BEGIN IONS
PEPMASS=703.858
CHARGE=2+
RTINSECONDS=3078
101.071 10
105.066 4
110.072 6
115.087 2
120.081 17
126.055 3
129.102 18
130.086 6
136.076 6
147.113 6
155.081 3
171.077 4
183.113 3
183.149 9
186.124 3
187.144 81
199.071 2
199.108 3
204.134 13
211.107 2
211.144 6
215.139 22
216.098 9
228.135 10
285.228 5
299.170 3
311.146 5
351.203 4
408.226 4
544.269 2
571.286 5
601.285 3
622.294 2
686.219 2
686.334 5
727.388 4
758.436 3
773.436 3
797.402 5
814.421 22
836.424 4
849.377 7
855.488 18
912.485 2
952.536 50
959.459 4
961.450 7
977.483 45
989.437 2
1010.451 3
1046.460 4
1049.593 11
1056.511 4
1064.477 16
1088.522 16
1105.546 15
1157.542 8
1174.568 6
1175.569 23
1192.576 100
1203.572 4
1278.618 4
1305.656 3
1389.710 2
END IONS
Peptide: TLSQYSRYGFGK
Match confidence: firm, 99%
Modifications: none
Chemical formula: C64H95N17O19
Share of listed intensity explained: 63%
Bonds covered: 11 of 11
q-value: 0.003
Interpreted peaks:
147.113	y1 +K
204.134	y2 +G
351.203	y3 +F
408.226	y4 +G
571.286	y5 +Y
727.388	y6 +R
814.421	y7 +S
977.483	y8 +Y
1105.546	y9 +Q
1192.576	y10 +S
1305.656	y11 +L
215.139	b2 +TL
836.424	b7
1056.511	b9 +YG
1203.572	b10 +F
129.102	y1-H2O
130.086	y1-NH3
186.124	y2-H2O
1088.522	y9-NH3
544.269	y9-H2O 2+
1174.568	y10-H2O
622.294	b11-NH3 2+
187.144	a2
216.098	int(SQ)
101.071	imm Q
120.081	imm F
136.076	imm Y

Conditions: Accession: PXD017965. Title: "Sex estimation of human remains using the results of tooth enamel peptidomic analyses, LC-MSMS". The specimen is from Homo sapiens. The sample: material: tooth enamel (archaeological remains). The samples were not digested with a protease. These spectra were measured on Q Exactive.